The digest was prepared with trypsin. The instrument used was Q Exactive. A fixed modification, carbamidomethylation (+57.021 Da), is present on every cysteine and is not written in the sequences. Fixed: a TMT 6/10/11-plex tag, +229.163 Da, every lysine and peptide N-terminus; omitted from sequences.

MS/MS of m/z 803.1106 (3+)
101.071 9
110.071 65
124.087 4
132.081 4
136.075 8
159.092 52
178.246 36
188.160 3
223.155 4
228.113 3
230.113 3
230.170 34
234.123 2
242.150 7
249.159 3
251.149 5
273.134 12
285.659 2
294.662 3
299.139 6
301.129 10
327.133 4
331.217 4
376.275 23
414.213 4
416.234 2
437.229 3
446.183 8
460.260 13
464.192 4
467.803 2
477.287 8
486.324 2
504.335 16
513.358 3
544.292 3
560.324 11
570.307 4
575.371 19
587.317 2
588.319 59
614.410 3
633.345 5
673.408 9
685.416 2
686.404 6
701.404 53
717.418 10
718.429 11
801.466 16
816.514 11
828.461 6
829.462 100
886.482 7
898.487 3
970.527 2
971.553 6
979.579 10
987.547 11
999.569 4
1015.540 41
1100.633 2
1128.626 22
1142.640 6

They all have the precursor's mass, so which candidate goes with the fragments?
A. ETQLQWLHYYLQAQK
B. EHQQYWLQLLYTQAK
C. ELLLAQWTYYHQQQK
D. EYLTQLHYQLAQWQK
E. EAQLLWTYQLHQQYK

ETQLQWLHYYLQAQK, choice A. Number of matched b and y ions: 13 for A, 3 for B, 2 for C, 2 for D and 1 for E.

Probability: 98%
Peak annotations:
  101.071 imm Q
  110.071 imm H
  136.075 imm Y
  159.092 imm W
  223.155 int LH-CO
  230.113 int TQ
  230.170 intact tag
  242.150 int QL
  251.149 int LH
  273.134 int HY-CO
  299.139 int YY-CO
  301.129 int HY
  327.133 int YY
  331.217 a1
  376.275 y1
  414.213 int LHY
  437.229 int WLH
  460.260 b2
  464.192 int HYY
  486.324 y2-H2O
  504.335 y2
  560.324 a3
  570.307 b3-H2O
  575.371 y3
  588.319 b3
  633.345 b8++
  673.408 a4
  685.416 y4-H2O
  686.404 y4-NH3
  701.404 b4
  801.466 a5
  816.514 y5
  829.462 b5
  979.579 y6
  987.547 a6
  1015.540 b6
  1100.633 a7
  1128.626 b7
  1142.640 y7